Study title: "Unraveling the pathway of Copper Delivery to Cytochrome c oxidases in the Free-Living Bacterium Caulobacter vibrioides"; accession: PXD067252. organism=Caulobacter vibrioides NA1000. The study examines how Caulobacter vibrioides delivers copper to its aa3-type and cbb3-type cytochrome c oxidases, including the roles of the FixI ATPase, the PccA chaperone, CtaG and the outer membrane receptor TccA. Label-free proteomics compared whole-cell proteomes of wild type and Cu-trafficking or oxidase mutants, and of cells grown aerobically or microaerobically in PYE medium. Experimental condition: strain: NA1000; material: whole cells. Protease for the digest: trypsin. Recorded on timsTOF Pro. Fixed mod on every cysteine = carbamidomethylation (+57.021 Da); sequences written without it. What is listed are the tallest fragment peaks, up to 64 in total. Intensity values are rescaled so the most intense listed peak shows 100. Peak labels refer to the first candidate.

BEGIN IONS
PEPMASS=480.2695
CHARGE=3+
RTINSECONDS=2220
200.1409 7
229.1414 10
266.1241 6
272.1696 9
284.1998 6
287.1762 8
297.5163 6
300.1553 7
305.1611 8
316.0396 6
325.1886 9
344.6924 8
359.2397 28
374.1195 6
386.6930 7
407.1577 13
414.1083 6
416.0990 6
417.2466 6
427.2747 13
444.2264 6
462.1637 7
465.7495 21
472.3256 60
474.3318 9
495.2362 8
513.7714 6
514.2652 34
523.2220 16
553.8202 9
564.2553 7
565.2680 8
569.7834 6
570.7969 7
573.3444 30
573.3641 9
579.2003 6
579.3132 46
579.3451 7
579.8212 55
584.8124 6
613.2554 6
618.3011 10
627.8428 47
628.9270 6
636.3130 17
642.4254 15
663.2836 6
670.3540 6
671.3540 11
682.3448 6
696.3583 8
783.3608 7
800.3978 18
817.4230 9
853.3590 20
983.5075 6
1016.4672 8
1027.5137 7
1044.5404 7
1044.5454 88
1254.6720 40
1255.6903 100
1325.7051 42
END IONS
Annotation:
* 573.3444 = y4+
* 287.1762 = y4++
* 344.6924 = y5++
* 817.4230 = y6+
* 465.7495 = y7++
* 1044.5454 = y8+
* 579.3132 = y9++
* 1254.6720 = y10+
* 627.8428 = y10++
* 1325.7051 = y11+
* 427.2747 = y3-NH3+
* 670.3540 = y5-H2O+
* 671.3540 = y5-NH3+
* 800.3978 = y6-NH3+
* 1027.5137 = y8-NH3+
* 513.7714 = y8-H2O++
* 514.2652 = y8-NH3++
* 570.7969 = y9-NH3++
* 325.1886 = internal PIN
* 374.1195 = internal EDE
What it could be: {"IAPINIEDELRR": "99%"}
Mods: none; Theoretical neutral mass: 1437.7940 Da; Mass error: -5.1 ppm; Explained intensity: 44%; Bonds covered: 8 of 11; Protein match: DNA gyrase subunit A (gyrA, A0A0H3C8L4); Protein positions: 17-28; Protein's organism: Caulobacter vibrioides; Observed mass: 1437.787 Da; Peptide ends: one end was not made by the enzyme; Residues the ladder does not order: E9-R12